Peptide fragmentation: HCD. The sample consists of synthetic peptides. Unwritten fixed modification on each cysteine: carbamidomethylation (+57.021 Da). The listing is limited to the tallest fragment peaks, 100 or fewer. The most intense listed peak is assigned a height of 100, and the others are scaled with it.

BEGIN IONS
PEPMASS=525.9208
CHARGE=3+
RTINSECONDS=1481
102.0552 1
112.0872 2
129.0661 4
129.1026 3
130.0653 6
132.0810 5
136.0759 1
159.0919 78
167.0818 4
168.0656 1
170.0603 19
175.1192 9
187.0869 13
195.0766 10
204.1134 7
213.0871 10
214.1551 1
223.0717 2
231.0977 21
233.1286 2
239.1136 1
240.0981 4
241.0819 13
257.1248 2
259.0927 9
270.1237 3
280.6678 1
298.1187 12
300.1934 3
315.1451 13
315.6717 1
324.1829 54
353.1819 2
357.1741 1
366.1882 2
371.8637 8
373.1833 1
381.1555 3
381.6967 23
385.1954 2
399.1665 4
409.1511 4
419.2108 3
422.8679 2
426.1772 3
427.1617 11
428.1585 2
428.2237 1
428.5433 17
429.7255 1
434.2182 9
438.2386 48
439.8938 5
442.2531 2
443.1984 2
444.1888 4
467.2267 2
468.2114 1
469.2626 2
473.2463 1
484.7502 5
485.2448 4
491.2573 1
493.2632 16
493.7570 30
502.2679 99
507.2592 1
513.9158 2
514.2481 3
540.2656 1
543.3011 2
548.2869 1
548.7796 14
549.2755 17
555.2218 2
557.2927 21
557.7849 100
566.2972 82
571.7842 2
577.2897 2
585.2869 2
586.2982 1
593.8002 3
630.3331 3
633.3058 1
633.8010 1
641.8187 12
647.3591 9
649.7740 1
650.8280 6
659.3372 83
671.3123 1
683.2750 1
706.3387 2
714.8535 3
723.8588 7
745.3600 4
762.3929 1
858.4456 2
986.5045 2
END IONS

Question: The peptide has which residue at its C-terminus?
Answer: Residue: arginine (R).

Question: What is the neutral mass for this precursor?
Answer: 1574.741 Da, obtained as 3 × (m/z − 1.00728).

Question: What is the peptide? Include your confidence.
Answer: EEWQQLDSTQRR (confident, 99%)

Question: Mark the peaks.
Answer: 175.1192 = y1 +R, 280.6678 = y4++ +TQR, 647.3591 = y5 +S, 324.1829 = y5++, 762.3929 = y6 +D, 381.6967 = y6++, 438.2386 = y7++ +L, 502.2679 = y8++ +Q, 566.2972 = y9++ +Q, 659.3372 = y10++ +W, 439.8938 = y10+++, 723.8588 = y11++ +E, 259.0927 = b2 +EE, 442.2531 = y3-NH3, 543.3011 = y4-NH3, 630.3331 = y5-NH3, 315.6717 = y5-NH3++, 745.3600 = y6-NH3, 373.1833 = y6-NH3++, 858.4456 = y7-NH3, 429.7255 = y7-NH3++, 986.5045 = y8-NH3, 493.2632 = y8-H2O++, 493.7570 = y8-NH3++, 557.2927 = y9-H2O++, 557.7849 = y9-NH3++, 650.8280 = y10-NH3++, 714.8535 = y11-H2O++, 241.0819 = b2-H2O, 427.1617 = b3-H2O, 555.2218 = b4-H2O, 683.2750 = b5-H2O, 102.0552 = a1, 231.0977 = a2, 257.1248 = int(QQ), 315.1451 = int(WQ), 357.1741 = int(QLD), 426.1772 = int(EWQ-H2O), 444.1888 = int(EWQ), 473.2463 = int(STQR), 112.0872 = immonium R-NH3, 159.0919 = immonium W